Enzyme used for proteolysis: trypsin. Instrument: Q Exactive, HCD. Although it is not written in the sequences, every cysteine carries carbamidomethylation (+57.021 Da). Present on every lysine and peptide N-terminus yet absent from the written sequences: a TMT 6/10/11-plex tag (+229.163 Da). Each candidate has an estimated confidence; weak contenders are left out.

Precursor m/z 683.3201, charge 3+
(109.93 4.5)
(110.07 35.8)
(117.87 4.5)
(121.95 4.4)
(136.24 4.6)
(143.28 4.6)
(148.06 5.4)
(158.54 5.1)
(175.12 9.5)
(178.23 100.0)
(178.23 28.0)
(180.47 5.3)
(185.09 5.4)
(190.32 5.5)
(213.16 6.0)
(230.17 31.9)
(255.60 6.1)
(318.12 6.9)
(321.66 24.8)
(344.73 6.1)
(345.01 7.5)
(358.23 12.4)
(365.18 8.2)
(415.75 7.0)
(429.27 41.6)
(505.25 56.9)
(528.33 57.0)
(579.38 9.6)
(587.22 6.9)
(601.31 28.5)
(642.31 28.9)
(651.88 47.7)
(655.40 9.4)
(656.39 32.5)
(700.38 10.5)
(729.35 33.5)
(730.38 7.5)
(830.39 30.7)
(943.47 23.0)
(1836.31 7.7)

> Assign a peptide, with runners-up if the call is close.
QAVQNGDM[+15.9949]ETSHGICR
Posterior probability: 99%

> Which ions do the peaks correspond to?
m/z 175.12: y1 +R
m/z 505.25: y4 +GIC
m/z 642.31: y5 +H
m/z 321.66: y5++
m/z 729.35: y6 +S
m/z 365.18: y6++
m/z 830.39: y7 +T
m/z 358.23: b1 +Q
m/z 429.27: b2 +A
m/z 528.33: b3 +V
m/z 656.39: b4 +Q
m/z 318.12: y2-NH3
m/z 110.07: immonium H
m/z 230.17: tag ion

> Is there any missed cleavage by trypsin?
The peptide contains none.

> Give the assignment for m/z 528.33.
The annotation at m/z 528.33 is b3, which stands for the first 3 residues (QAV), charge 1+.